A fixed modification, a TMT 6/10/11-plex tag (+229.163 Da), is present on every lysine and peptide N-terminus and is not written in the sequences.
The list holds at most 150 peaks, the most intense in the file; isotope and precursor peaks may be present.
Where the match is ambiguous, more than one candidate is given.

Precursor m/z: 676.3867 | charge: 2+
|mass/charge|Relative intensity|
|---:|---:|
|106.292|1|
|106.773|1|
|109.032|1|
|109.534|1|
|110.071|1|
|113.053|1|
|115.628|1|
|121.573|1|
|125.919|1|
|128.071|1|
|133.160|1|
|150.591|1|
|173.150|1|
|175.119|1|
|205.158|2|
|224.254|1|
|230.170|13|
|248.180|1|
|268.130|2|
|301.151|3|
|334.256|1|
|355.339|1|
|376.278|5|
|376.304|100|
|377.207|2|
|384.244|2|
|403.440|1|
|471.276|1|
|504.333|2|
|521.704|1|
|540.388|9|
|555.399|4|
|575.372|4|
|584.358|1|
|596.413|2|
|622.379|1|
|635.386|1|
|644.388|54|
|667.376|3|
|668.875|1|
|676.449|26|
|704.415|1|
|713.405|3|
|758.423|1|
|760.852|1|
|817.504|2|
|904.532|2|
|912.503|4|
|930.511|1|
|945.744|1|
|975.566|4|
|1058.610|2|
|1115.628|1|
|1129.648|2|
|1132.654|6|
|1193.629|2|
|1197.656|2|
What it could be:
  M[Oxidation]ASLEAQK, 90%
Molecular formula: C52[13C]8H104N12[15N]2O18S; Precursor mass error: +0.4 ppm; Matched intensity: 35%; Backbone bonds with an ion: 7 of 7; Precursor neutral mass: 1350.759 Da; Stretches of unproven order: none
Fragment matches:
cleaved tag 230.170
y(1) 376.278
b(1) 377.207
b(2)-CH4SO 384.244
b(3)-CH4SO 471.276
y(2) 504.333
y(3) 575.372
b(4)-CH4SO 584.358
p-CH4SO++ 644.388
p-H2O++ 667.376
y(4) 704.415
b(5)-CH4SO 713.405
y(5) 817.504
y(6) 904.532
b(7)-CH4SO 912.503
y(7) 975.566

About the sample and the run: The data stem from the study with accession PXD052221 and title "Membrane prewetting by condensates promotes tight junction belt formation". The specimen is from Canis lupus familiaris. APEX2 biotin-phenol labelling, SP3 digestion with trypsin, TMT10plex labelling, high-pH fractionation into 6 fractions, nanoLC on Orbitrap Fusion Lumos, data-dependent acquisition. Recorded for this sample: strain: MDCK-II. The protease used was trypsin. What were the spectra measured on? Orbitrap Fusion Lumos.